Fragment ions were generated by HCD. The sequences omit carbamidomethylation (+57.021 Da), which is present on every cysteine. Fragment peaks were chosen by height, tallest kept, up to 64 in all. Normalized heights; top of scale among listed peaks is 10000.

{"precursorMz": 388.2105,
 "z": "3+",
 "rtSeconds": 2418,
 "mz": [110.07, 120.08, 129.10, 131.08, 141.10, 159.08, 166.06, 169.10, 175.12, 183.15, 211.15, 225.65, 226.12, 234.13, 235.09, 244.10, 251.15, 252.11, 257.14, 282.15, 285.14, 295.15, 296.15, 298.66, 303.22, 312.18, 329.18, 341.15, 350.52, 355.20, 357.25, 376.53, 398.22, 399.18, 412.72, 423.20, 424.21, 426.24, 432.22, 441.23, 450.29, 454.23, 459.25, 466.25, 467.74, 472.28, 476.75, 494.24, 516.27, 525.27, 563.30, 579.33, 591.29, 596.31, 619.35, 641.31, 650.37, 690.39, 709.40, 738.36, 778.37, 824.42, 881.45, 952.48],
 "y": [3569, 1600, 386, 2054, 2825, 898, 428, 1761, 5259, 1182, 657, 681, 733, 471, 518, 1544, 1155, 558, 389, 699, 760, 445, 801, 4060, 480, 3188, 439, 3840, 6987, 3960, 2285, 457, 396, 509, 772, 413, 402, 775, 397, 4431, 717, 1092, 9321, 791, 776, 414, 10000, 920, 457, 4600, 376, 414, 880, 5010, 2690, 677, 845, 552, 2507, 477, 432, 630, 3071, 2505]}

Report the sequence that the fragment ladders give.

The precursor ion at m/z 388.2105 carries charge 3+, so its neutral mass is 1161.610 Da.

Stepping through the y ions from the C-terminus, beginning from water plus a proton (19.018):
y1 175.12: +156.10 = R
y2 312.18: +137.06 = H
y3 459.25: +147.07 = F
y4 596.31: +137.06 = H
y5 709.40: +113.09 = L/I
y6 824.42: +115.02 = D
y7 881.45: +57.03 = G
y8 952.48: +71.03 = A
From the final y ion to the whole peptide (MH+): 210.14 = possibly L/I + P (order not shown)

From a start of one proton (1.007), the b ions read from the N-terminal end:
b2 211.15: +210.14 = possibly L/I + P (order not shown)
b(n) 454.23: +243.08 = possibly D + Q, or E + N (order not shown)

From these steps alone: <gap 210.14>AGDLHFHR. L is written for L/I.

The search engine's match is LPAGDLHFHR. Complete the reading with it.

210.14: LP, 210.137 by calculation
Total: 1161.604 Da calculated, 1161.610 Da from the precursor.

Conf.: 99%
Fragment matches:
175.12  y1
312.18  y2
459.25  y3
596.31  y4
298.66  y4^2
709.40  y5
355.20  y5^2
824.42  y6
412.72  y6^2
881.45  y7
441.23  y7^2
952.48  y8
476.75  y8^2
525.27  y9^2
350.52  y9^3
211.15  b2
454.23  b5
295.15  y2-NH3
432.22  y7-H2O^2
467.74  y8-H2O^2
516.27  y9-H2O^2
183.15  a2
426.24  a5
141.10  internal PA-CO
169.10  internal PA
226.12  internal PAG
244.10  internal AGD
251.15  internal LH
257.14  internal HF-CO
285.14  internal HF
341.15  internal PAGD
398.22  internal LHF
423.20  internal GDLH
591.29  internal PAGDLH
110.07  Imm-H
120.08  Imm-F